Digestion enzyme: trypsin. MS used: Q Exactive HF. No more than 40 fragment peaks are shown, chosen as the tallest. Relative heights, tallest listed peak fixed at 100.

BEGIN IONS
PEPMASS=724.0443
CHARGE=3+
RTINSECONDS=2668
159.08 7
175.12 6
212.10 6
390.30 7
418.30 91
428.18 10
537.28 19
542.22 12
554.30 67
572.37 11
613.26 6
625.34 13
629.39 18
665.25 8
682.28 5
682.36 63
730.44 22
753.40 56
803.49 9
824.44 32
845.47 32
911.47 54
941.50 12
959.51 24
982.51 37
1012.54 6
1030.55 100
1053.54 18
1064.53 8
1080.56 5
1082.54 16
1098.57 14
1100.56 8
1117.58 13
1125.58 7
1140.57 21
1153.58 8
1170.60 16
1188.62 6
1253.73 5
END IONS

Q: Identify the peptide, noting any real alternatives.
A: [TMTpro]-LPGGTDNASAASAAGAPGPQR (99%)

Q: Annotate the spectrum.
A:
internal GT: 159.08
y1+: 175.12
internal PGG: 212.10
a1+: 390.30
b1+: 418.30
internal PGGTD: 428.18
y5-NH3+: 537.28
internal PGGTDN: 542.22
y5+: 554.30
b3+: 572.37
y6+: 625.34
b4+: 629.39
y7+: 682.36
b5+: 730.44
y8+: 753.40
y9+: 824.44
b6+: 845.47
y10+: 911.47
b7-H2O+: 941.50
b7+: 959.51
y11+: 982.51
b8-H2O+: 1012.54
b8+: 1030.55
y12+: 1053.54
b9-NH3+: 1100.56
b9+: 1117.58
y13+: 1140.57
b10-H2O+: 1170.60
b10+: 1188.62

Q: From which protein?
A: Neuronal pentraxin receptor (Nptxr, O35764), residues 36 to 56.

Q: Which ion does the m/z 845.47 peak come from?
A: The ion b6+ accounts for m/z 845.47: the first 6 residues (LPGGTD), charge 1+.

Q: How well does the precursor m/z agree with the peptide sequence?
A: Since the calculated m/z is 724.0439, the error works out to +0.5 ppm.

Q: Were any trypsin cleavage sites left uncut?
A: Count: 0.